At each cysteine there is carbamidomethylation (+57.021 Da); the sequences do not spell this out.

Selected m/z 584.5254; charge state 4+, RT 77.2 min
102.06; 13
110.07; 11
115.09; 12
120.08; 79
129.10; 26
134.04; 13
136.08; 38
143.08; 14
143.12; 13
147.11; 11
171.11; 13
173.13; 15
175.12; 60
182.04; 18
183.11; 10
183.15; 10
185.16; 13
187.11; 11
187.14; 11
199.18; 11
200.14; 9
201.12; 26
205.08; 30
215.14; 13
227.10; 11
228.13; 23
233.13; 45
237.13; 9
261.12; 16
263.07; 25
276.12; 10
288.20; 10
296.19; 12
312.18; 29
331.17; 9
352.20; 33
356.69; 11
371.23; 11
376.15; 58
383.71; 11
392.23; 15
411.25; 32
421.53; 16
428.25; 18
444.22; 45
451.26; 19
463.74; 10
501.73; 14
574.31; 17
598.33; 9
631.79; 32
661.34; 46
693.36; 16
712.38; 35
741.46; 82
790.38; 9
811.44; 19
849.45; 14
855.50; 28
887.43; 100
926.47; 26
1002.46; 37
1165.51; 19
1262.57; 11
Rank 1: ITHVFNVDM(ox)PYDPESYVHR
Probability: 0.99
Modified residues: oxidation on M9
Elemental formula: C105H151N27O32S
Theoretical neutral mass: 2334.0739 Da
Intensity explained: 66%
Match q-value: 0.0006
Order taken from the database: I1-T2
Ions assigned: E immonium (102.06), H immonium (110.07), F immonium (120.08), Y immonium (136.08), y(1) (175.12), a(2) (187.14), b(2) (215.14), int(PE) (227.10), int(PY-CO) (233.13), int(HV) (237.13), int(PY) (261.12), int(DM(ox)) (263.07), y(2) (312.18), y(5)^2+ (331.17), b(3) (352.20), b(6)^2+ (356.69), int(PYD) (376.15), y(3) (411.25), y(10)^3+ (421.53), y(7)^2+ (444.22), b(4) (451.26), b(8)^2+ (463.74), y(8)^2+ (501.73), y(4) (574.31), b(5) (598.33), y(10)^2+ (631.79), y(5) (661.34), b(6) (712.38), y(6) (790.38), b(7) (811.44), y(7) (887.43), b(8) (926.47), y(8) (1002.46), y(9) (1165.51), y(10) (1262.57)

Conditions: Cleavage enzyme: trypsin. The data come from Q Exactive HF.